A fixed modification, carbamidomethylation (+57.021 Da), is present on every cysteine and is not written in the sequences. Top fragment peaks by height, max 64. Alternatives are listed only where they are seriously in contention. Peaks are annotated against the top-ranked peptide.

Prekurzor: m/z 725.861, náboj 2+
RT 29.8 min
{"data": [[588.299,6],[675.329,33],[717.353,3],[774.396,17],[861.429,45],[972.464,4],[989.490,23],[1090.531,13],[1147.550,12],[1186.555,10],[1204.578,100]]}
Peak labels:
588.299 → y5
675.329 → y6
717.353 → precursor-17(2+)
774.396 → y7
861.429 → y8
972.464 → y9-17
989.490 → y9
1090.531 → y10
1147.550 → y11
1204.578 → y12
Possible peptides:
- FVGGTQSVSMNAPR (99%)
Mods: none
Elemental formula: C61H99N19O20S
Calculated monoisotopic mass: 1449.7034 Da
Intensity explained: 96%
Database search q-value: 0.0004

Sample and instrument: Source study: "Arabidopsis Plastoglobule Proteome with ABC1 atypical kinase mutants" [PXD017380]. The sample under study is from Arabidopsis thaliana. Experimental condition: strain: Col-0; time: 2.5 weeks growth; medium: soil, 16 hour photoperiod. Digestion of the proteins employed trypsin. Recorded on Q Exactive.